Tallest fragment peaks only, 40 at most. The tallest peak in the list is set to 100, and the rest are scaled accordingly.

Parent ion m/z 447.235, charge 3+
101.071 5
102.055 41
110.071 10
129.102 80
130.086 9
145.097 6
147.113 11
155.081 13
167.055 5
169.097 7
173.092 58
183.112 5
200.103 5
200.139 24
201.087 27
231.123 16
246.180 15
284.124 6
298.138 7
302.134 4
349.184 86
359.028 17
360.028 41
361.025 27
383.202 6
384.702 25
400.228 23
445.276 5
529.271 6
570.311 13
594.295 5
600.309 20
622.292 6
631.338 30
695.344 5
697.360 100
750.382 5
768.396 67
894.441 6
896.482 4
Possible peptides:
1. AETAAKHGEAQVK [high, 99%]
Elemental formula: C56H94N18O20; Intensity explained: 48%; Bond coverage: 7 of 12; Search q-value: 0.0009; Neutral mass: 1338.683 Da
Explained peaks: 101.071: immonium Q | 102.055: immonium E | 110.071: immonium H | 129.102: y1-H2O | 130.086: y1-NH3 | 147.113: y1 | 173.092: a2 | 201.087: b2 | 246.180: y2 | 284.124: b3-H2O | 302.134: b3 | 384.702: y7++ | 445.276: y4 | 570.311: y11++ | 631.338: y6 | 750.382: y7-H2O | 768.396: y7

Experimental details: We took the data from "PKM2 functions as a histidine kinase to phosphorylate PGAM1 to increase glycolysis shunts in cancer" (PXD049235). The sample originates from Homo sapiens. The study asks how PGAM1 activity is upregulated in tumour cells and shows that PKM2 acts as a histidine kinase that phosphorylates PGAM1 at H11, which requires prior Src-mediated Y119 phosphorylation. The sample: strain: A549; material: cells; extract: PGAM1 immunoprecipitate, in-gel digest. Protease used: trypsin. Run on Q Exactive HF, fragmented with HCD.